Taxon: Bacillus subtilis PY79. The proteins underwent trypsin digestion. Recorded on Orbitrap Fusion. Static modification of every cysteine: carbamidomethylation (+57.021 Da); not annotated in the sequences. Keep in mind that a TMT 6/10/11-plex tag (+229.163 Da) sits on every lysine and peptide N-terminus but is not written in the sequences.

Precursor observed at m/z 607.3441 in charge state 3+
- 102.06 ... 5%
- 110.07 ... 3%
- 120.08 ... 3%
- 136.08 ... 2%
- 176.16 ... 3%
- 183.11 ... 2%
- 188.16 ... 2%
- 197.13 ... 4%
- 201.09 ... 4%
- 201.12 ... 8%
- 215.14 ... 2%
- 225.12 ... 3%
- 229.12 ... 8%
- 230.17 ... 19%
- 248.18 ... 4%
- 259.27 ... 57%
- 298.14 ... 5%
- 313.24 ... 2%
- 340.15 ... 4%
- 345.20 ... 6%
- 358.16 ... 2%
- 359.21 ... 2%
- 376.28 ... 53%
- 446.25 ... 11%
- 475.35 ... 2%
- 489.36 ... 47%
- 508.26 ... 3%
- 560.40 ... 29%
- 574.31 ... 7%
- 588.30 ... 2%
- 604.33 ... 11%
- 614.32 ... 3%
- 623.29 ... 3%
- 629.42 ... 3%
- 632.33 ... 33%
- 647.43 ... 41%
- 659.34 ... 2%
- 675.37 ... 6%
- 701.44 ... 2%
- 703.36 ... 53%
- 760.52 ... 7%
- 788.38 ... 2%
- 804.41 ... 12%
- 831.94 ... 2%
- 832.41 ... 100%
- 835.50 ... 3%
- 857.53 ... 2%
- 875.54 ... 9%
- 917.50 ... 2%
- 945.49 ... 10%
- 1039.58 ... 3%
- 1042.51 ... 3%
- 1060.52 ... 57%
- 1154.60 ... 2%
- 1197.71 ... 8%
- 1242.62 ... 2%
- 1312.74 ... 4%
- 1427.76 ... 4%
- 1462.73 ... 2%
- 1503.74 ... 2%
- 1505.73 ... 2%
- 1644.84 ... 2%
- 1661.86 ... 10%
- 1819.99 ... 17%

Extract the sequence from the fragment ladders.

From precursor m/z 607.3441 and charge 3+, the neutral mass comes to 1819.010 Da.

Beginning at water plus a proton (19.018), read the y ions from the C-terminus:
y1 376.28: +357.26 = K(+229.16)
y2 489.36: +113.08 = L/I
y3 560.40: +71.04 = A
y4 647.43: +87.03 = S
y5 760.52: +113.09 = L/I
y6 875.54: +115.02 = D
Last y ion to whole peptide (MH+): 944.48 = a gap of unknown composition

b ions in order from the N-terminus, measured from a proton (1.007):
b1 345.20: +344.19 = D with the terminal +229.16
b2 446.25: +101.05 = T
b3 632.33: +186.08 = W
b4 703.36: +71.03 = A
b5 832.41: +129.05 = E
b6 945.49: +113.08 = L/I
b7 1060.52: +115.03 = D

Result: DTWAEIDLSAIK, 1819.013 Da (calculated). These steps cannot tell L from I.

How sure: 99%
Ions assigned: E immonium 102.06; internal LS-H2O 183.11; internal AE 201.09; internal LS 201.12; internal ID 229.12; tag ion 230.17; internal EID-H2O 340.15; b(1) 345.20; internal EID 358.16; y(1) 376.28; b(2) 446.25; y(2) 489.36; y(3) 560.40; a(3) 604.33; b(3)-H2O 614.32; y(4)-H2O 629.42; b(3) 632.33; y(4) 647.43; a(4) 675.37; b(4) 703.36; y(5) 760.52; a(5) 804.41; b(5) 832.41; y(6)-H2O 857.53; y(6) 875.54; a(6) 917.50; b(6) 945.49; b(7)-H2O 1042.51; b(7) 1060.52; b(9)-H2O 1242.62